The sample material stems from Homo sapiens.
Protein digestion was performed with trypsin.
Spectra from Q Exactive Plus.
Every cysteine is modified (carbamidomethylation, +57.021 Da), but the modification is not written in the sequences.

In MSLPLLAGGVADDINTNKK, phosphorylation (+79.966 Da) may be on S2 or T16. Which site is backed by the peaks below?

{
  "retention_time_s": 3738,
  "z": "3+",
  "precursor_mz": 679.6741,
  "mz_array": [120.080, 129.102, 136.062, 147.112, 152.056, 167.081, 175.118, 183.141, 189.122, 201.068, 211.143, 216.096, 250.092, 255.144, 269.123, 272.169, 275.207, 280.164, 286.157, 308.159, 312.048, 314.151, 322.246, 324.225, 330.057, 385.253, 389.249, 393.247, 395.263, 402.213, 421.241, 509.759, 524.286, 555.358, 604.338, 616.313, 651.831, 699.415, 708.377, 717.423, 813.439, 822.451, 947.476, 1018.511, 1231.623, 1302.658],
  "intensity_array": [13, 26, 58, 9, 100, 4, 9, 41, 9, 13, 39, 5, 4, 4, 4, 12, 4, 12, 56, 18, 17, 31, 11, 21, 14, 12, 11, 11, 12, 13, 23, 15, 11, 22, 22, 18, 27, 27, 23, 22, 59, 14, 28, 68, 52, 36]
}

Assigned site S2: MS[Phospho]LPLLAGGVADDINTNKK. Ion(s) y16²⁺ at 813.439, y9 at 1018.511 and y12 at 1231.623: match for S2, no match for T16.

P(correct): 0.99
Assignments: 1018.511 [y9], 813.439 [y16²⁺], 1231.623 [y12], 211.143 [int. LP], 1302.658 [y13], 314.151 [b3-H3PO4], 947.476 [y8], 651.831 [y13²⁺], 699.415 [y6-H2O], 129.102 [y1-H2O], 708.377 [y14²⁺], 717.423 [y6], 604.338 [y5], 324.225 [int. LPL], 616.313 [y12²⁺], 509.759 [y9²⁺], 822.451 [b9-H3PO4], 201.068 [b2-H3PO4], 395.263 [int. PLLA], 524.286 [b5-H3PO4], 389.249 [y3], 147.112 [y1], 216.096 [int. NT], 275.207 [y2]